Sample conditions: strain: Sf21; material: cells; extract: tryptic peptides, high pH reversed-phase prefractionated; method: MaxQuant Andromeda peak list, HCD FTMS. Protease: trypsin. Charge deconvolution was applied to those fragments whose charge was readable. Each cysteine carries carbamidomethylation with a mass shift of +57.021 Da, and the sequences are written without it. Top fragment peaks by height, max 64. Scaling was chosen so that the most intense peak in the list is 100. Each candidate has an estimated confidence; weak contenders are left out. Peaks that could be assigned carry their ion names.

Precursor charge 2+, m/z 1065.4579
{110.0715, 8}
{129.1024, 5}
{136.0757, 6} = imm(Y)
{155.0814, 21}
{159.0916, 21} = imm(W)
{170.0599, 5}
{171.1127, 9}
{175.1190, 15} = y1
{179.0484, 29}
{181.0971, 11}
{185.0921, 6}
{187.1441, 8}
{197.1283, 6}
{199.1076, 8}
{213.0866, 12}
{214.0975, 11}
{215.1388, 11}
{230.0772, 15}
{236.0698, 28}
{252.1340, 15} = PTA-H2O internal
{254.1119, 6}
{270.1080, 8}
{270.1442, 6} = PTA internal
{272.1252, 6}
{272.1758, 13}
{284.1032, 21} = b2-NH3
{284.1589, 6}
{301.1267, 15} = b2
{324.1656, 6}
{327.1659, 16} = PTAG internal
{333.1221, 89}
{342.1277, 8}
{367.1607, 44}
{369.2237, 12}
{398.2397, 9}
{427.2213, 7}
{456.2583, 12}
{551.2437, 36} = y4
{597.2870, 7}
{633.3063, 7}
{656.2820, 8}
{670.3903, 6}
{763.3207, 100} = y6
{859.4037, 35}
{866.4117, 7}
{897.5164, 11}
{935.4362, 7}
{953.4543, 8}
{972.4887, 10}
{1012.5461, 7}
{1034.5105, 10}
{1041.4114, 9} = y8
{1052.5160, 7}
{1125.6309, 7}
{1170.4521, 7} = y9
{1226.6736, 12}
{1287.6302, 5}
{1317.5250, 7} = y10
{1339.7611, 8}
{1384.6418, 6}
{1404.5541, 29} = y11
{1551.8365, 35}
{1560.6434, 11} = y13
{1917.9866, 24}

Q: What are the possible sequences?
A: {"WNPTAGVSFEYDPDNMMR": "confident"}

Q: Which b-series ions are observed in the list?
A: b2.

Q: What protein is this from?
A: DNA-directed RNA polymerase II subunit RPB3 (SFRICE_024414, A0A2H1WN37, Spodoptera frugiperda), residues 176 to 193 (other genes whose proteins hold it: 1).

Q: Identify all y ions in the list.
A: y1, y4, y6, y8, y9, y10, y11 and y13.